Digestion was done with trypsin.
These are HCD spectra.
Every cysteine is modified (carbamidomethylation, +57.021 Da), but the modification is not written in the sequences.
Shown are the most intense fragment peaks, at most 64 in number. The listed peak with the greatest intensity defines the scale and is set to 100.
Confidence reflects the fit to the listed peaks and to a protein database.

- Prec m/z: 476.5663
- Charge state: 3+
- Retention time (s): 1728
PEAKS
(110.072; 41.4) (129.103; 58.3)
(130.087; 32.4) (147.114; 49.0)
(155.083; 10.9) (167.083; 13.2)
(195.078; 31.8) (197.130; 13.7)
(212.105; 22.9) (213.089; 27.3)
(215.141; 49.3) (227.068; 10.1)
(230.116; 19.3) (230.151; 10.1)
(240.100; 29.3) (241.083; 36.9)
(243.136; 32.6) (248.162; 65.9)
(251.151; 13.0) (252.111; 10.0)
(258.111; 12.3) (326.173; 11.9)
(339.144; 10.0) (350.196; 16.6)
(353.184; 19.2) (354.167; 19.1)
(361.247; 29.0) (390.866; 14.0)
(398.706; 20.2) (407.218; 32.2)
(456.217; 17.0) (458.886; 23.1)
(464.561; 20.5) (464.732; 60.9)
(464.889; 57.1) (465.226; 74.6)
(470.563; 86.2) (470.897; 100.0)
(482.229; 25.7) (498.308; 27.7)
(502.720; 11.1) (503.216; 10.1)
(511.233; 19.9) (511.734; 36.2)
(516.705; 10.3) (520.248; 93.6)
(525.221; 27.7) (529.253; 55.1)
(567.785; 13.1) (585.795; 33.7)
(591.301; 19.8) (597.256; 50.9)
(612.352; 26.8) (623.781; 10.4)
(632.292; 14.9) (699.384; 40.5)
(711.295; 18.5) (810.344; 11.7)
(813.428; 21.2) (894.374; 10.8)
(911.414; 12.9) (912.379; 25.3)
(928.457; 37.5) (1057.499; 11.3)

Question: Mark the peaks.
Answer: y1 +K at 147.114 | y2 +T at 248.162 | y3 +L at 361.247 | y4 +H at 498.308 | y5 +N at 612.352 | y6 +S at 699.384 | y6^2 at 350.196 | y7 +N at 813.428 | y7^2 at 407.218 | y8 +D at 928.457 | y8^2 at 464.732 | y9 +E at 1057.499 | y9^2 at 529.253 | y10^2 +L at 585.795 | y10^3 at 390.866 | b2 +QE at 258.111 | y1-H2O at 129.103 | y1-NH3 at 130.087 | y2-H2O at 230.151 | y7-NH3^2 at 398.706 | y8-NH3^2 at 456.217 | y9-H2O^2 at 520.248 | b2-H2O at 240.100 | b2-NH3 at 241.083 | b3-H2O at 353.184 | b3-NH3 at 354.167 | b4-H2O at 482.229 | b5-H2O at 597.256 | b6-H2O at 711.295 | b8-H2O at 912.379 | b9-H2O^2 at 525.221 | b11-H2O^2 at 632.292 | a2 at 230.116 | parent-H2O^3 at 470.563 | internal LT-H2O at 197.130 | internal LT at 215.141 | internal EL at 243.136 | internal HL at 251.151 | internal NH at 252.111 | internal SNH at 339.144 | imm H at 110.072 | parent-H2O^3 13C at 470.897

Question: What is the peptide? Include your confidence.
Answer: QELEDNSNHLTK, 99%